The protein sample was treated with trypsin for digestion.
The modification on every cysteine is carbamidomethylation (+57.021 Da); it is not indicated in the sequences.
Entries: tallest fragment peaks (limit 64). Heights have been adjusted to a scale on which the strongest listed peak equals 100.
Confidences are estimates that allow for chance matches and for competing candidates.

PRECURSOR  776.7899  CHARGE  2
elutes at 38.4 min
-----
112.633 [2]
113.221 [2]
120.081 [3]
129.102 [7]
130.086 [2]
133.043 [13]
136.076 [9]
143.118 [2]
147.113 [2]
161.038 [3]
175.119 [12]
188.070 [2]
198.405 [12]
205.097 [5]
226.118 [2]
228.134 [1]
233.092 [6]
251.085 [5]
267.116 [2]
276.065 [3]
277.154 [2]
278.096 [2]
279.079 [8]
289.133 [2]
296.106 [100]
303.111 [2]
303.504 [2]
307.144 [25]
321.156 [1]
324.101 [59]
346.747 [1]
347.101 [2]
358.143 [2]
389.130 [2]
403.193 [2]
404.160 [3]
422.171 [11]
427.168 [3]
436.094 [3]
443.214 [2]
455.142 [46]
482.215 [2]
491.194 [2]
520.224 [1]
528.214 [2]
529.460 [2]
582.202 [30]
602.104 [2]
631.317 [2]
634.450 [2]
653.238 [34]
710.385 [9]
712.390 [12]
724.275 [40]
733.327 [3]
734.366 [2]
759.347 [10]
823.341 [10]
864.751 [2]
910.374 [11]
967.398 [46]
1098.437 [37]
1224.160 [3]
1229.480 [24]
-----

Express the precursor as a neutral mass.
It is 1551.565 Da, since (m/z − 1.00728) × 2 gives that value.

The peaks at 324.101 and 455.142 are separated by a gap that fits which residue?
The peaks are 131.041 apart, matching methionine (M) with residue mass 131.040.

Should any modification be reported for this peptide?
No.

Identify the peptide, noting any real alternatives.
CYMMGSVAACDCK
Assignment confidence: 99%

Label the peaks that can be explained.
129.102 y_1-H2O, 130.086 y_1-NH3, 133.043 a_1, 136.076 immonium Y, 147.113 y_1, 276.065 int CD, 289.133 y_2-H2O, 296.106 a_2, 303.111 int AAC, 307.144 y_2, 324.101 b_2, 347.101 int ACD, 404.160 y_3-H2O, 422.171 y_3, 436.094 int CDC, 455.142 b_3, 582.202 y_4, 653.238 y_5, 724.275 y_6, 823.341 y_7, 910.374 y_8, 967.398 y_9, 1098.437 y_10, 1229.480 y_11

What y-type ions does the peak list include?
y1, y2, y3, y4, y5, y6, y7, y8, y9, y10 and y11.